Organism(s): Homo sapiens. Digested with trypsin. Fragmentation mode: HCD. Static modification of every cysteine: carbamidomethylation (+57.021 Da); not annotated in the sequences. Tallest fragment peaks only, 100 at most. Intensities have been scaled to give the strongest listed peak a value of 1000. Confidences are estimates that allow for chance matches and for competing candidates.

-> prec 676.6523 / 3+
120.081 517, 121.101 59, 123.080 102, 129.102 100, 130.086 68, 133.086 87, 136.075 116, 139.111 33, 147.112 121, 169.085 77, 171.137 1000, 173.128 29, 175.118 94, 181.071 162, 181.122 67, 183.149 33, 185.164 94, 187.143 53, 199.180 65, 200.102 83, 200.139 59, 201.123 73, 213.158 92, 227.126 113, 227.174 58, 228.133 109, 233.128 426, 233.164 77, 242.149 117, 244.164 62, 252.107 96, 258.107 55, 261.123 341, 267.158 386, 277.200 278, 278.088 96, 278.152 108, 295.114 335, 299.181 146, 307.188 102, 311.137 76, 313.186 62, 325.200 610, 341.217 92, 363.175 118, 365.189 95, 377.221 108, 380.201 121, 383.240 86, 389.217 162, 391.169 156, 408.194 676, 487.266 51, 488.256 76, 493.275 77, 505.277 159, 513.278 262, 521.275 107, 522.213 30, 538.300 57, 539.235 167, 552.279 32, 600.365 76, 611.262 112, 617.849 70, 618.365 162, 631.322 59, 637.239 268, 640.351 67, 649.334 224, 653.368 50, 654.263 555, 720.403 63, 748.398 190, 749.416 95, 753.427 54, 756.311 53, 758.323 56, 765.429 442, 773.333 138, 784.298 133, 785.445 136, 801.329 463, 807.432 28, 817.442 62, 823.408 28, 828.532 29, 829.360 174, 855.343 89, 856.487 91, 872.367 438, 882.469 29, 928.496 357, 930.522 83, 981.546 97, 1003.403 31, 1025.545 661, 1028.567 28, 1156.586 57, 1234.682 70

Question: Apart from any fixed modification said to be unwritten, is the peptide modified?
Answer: Modified: yes (carbamylation on the N-terminus).

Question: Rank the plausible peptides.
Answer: {"(carb)-HNIMDFAMPYFIQVMK": 0.99}

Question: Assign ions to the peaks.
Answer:
ion	m/z
y1	147.112
y2	278.152
y3	377.221
y4	505.277
y5	618.365
y6	765.429
y7	928.496
y8	1025.545
y8++	513.278
y9	1156.586
b1	181.071
b2	295.114
b3	408.194
b4	539.235
b5	654.263
b6	801.329
b7	872.367
b8	1003.403
y1-H2O	129.102
y1-NH3	130.086
y2-NH3	261.123
y4-H2O	487.266
y4-NH3	488.256
y6-NH3	748.398
b2-NH3	278.088
b3-NH3	391.169
b4-NH3	522.213
b5-NH3	637.239
b6-NH3	784.298
b7-NH3	855.343
a3	380.201
a6	773.333
int NI-CO	200.139
int NI	228.133
int IQ	242.149
int YF	311.137
int IQV	341.217
int FIQ	389.217
int PYFI	521.275
int YFIQ	552.279
int PYFIQ	649.334
immonium F	120.081
immonium Y	136.075

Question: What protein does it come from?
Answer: Clathrin heavy chain 1 (CLTC, Q00610), residues 1589 to 1604.

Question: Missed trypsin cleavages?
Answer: None present.

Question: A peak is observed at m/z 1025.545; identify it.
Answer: The ion at m/z 1025.545 is y8, corresponding to the last 8 residues (PYFIQVMK), charge 1+.